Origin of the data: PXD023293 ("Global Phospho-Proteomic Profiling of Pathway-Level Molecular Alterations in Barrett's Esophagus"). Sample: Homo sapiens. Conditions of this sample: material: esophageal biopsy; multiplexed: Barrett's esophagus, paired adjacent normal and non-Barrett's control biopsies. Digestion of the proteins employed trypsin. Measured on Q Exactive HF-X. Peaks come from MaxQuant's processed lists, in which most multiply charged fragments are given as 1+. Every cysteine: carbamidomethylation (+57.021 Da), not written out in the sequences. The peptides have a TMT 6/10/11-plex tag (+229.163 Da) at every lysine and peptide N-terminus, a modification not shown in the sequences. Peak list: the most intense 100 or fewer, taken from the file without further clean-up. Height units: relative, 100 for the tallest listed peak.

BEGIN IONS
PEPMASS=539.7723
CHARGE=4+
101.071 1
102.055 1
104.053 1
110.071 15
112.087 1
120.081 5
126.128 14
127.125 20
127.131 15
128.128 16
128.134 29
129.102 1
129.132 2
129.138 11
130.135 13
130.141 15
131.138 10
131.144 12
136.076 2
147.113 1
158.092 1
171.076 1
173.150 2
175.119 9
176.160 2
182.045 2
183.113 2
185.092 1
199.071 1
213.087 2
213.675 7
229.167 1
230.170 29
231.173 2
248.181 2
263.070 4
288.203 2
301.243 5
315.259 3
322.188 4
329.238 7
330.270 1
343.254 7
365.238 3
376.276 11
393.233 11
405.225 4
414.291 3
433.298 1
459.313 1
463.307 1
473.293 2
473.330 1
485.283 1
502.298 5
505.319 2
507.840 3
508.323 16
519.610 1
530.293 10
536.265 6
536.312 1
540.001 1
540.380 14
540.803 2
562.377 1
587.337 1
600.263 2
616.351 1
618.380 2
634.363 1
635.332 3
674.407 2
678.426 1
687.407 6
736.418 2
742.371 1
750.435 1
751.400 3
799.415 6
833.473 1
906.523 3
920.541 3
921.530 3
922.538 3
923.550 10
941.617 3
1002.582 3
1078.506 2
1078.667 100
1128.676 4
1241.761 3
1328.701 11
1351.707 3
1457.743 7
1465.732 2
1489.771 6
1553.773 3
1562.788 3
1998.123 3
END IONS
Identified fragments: 175.119: y1 +R | 600.263: y4 +M(+15.99)FM | 393.233: b1 +Y | 530.293: b2 +H | 742.371: b4 +PD | 405.225: b7(3+) +KGG | 1328.701: b8 +D | 1457.743: b9 +E | 519.610: b10(3+) +V | 158.092: y1-NH3 | 536.265: y4-CH4SO | 635.332: y5-CH4SO | 1465.732: y11-CH4SO | 1562.788: y12-CH4SO | 365.238: a1 | 502.298: a2 | 587.337: int(DKGG) | 799.415: int(PDKGGD) | 102.055: Imm-E | 104.053: Imm-M | 110.071: Imm-H | 112.087: Imm-R-NH3 | 120.081: Imm-F | 136.076: Imm-Y | 230.170: tag ion | 126.128: reporter | 127.125: reporter | 127.131: reporter | 128.128: reporter | 128.134: reporter | 129.132: reporter | 129.138: reporter | 130.135: reporter | 130.141: reporter | 131.138: reporter | 131.144: reporter | 231.173: tag ion 13C
Top hit: YHPDKGGDEVM(+15.99)FMR
Conf.: 0.60
Other contenders: YHPDKGGDEVMFM(+15.99)R, 0.40
Protein: Translocation protein SEC63 homolog (SEC63, Q9UGP8)
Taxon: Homo sapiens
Observed mass: 2155.060 Da